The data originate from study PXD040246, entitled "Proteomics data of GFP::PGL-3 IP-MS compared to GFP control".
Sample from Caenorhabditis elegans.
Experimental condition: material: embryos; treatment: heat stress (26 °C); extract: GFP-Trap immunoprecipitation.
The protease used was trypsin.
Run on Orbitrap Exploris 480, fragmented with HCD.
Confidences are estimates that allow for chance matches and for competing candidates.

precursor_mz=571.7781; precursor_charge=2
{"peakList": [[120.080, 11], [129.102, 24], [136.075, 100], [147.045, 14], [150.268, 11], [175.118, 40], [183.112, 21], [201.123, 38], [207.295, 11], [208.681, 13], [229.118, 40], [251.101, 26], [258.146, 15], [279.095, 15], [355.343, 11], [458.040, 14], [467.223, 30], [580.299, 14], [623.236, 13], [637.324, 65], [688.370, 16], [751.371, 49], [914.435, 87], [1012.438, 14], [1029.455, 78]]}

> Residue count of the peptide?
Residue count: 9.

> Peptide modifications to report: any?
No, nothing to report.

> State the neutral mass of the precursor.
First m/z − 1.00728, then × 2: 1141.542 Da.

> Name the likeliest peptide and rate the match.
IDYNGLYER
How sure: 99%

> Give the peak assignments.
immonium Y at 136.08; y1 at 175.12; a2 at 201.12; b2 at 229.12; internal DY-CO at 251.10; internal DY at 279.10; y3 at 467.22; y4 at 580.30; y5 at 637.32; y6 at 751.37; y7 at 914.44; y8-NH3 at 1012.44; y8 at 1029.46

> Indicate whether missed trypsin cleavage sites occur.
No.